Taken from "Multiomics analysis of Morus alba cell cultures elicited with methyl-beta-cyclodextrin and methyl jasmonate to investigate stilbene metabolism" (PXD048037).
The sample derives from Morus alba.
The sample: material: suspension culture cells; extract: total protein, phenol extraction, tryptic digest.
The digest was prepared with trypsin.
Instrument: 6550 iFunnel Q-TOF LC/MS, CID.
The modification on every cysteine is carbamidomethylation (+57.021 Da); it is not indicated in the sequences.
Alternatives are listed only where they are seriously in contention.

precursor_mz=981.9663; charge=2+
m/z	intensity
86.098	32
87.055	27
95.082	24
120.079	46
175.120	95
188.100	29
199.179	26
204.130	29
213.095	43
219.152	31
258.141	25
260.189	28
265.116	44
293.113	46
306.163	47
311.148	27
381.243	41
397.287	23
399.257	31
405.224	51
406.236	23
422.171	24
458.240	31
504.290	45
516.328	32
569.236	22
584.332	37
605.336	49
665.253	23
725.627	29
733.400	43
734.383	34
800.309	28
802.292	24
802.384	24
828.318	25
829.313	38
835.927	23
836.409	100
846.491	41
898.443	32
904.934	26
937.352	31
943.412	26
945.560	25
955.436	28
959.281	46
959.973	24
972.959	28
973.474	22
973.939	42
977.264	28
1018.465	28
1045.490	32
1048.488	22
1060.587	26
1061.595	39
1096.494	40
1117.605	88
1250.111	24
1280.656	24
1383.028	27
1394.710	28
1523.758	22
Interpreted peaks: 175.12 -> y1; 306.16 -> y2; 405.22 -> y3; 504.29 -> y4; 605.34 -> y5; 733.40 -> y6; 846.49 -> y7; 945.56 -> y8; 1060.59 -> y9; 1117.61 -> y10; 1280.66 -> y11; 1394.71 -> y12; 1523.76 -> y13; 835.93 -> y14^2+; 293.11 -> b2; 422.17 -> b3-H2O; 665.25 -> b5-H2O; 828.32 -> b6-H2O; 829.31 -> b6-NH3; 265.12 -> a2; 972.96 -> parent-H2O^2+; 86.10 -> imm L/I; 87.06 -> imm N; 120.08 -> imm F
Call: EYFENYGDVLQTVVMR
Conf.: very strong
Modifications: none; Share of listed intensity explained: 43%; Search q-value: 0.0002; Precursor neutral mass: 1961.918 Da; Stretches of unproven order: E1-Y2